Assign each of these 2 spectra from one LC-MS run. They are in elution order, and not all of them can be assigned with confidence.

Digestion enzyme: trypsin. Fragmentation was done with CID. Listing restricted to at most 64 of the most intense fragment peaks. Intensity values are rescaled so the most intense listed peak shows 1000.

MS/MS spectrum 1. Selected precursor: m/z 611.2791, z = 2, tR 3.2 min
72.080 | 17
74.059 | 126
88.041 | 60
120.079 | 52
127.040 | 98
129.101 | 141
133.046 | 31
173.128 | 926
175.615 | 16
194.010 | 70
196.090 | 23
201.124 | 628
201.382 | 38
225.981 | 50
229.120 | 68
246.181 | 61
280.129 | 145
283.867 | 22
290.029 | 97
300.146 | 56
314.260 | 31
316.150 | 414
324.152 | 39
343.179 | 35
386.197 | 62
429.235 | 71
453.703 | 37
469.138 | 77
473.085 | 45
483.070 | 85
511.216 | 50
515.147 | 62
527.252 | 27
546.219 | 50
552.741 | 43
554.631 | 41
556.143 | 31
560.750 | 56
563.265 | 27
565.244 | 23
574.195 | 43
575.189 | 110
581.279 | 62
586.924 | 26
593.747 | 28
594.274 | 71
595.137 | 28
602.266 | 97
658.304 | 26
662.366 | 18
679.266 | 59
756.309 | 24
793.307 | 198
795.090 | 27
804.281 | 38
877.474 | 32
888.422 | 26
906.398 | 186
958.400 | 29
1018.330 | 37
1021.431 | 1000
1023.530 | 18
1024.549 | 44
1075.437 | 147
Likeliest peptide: TVDLNN(deam)C(cam)QEK
Confidence: very likely
Modified residues: deamidation on N6 and carbamidomethylation on C7
Formula: C48H80N14O21S
Neutral mass: 1220.544 Da
Annotated peaks:
72.080: immonium V
74.059: a1+
88.041: immonium D
129.101: y1-H2O+
173.128: a2+
201.124: b2+
229.120: int(DL)
316.150: b3+
429.235: b4+
453.703: y7++
511.216: y8++
560.750: y9++
602.266: parent-H2O++
658.304: b6+
679.266: y5+
793.307: y6+
906.398: y7+
1021.431: y8+
1075.437: b9+

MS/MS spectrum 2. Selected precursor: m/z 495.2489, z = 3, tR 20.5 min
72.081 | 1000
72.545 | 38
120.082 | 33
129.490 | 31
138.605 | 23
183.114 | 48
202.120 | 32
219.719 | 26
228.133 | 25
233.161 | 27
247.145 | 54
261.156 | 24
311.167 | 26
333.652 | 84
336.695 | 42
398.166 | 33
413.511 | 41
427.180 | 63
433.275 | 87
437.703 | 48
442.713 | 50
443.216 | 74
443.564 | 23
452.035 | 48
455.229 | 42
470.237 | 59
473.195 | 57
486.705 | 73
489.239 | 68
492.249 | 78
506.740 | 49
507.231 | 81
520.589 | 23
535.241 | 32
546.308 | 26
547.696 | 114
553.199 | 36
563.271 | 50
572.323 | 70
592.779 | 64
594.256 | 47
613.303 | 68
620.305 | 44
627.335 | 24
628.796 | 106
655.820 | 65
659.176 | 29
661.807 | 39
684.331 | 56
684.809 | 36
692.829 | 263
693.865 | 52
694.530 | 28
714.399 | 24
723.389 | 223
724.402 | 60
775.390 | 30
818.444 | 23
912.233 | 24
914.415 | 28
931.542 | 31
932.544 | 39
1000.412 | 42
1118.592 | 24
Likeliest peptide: unidentified
Neutral mass: 1482.725 Da